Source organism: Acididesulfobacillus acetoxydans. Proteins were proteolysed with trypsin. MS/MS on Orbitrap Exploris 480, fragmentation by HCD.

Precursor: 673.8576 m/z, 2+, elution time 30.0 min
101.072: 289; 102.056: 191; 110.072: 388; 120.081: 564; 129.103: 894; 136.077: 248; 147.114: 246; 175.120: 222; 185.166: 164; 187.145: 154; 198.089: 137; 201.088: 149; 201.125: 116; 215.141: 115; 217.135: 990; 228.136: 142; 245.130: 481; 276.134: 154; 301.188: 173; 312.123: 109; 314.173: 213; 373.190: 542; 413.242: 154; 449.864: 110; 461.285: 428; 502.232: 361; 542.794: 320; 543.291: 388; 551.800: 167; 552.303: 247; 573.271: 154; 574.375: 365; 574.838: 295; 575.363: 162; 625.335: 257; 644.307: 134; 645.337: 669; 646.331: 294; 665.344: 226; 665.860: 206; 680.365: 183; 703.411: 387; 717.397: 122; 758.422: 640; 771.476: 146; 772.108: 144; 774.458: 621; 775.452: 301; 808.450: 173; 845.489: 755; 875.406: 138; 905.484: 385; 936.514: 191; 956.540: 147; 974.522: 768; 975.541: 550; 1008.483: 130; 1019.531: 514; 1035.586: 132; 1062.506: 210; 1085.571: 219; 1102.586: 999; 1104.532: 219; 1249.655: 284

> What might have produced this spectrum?
1) PFQEAAEIGTRK (secure)

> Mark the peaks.
y1 = 147.114; y4 = 461.285; y5 = 574.375; y6 = 703.411; y7 = 774.458; y8 = 845.489; y9 = 974.522; y10 = 1102.586; y10 2+ = 551.800; y11 = 1249.655; y11 2+ = 625.335; b2 = 245.130; b3 = 373.190; b4 = 502.232; b5 = 573.271; b6 = 644.307; y1-H2O = 129.103; y10-NH3 = 1085.571; y10-H2O 2+ = 542.794; y10-NH3 2+ = 543.291; a2 = 217.135; parent-NH3 2+ = 665.344; EA internal = 201.088; FQ internal = 276.134; AEI internal = 314.173; Q immonium = 101.072; E immonium = 102.056; F immonium = 120.081

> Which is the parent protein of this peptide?
Stage IV sporulation protein A (DEACI_2607, A0A8S0Y3G1), residues 130 to 141.

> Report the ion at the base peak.
What appears at m/z 1102.586 is y10, namely the last 10 residues (QEAAEIGTRK), charge 1+.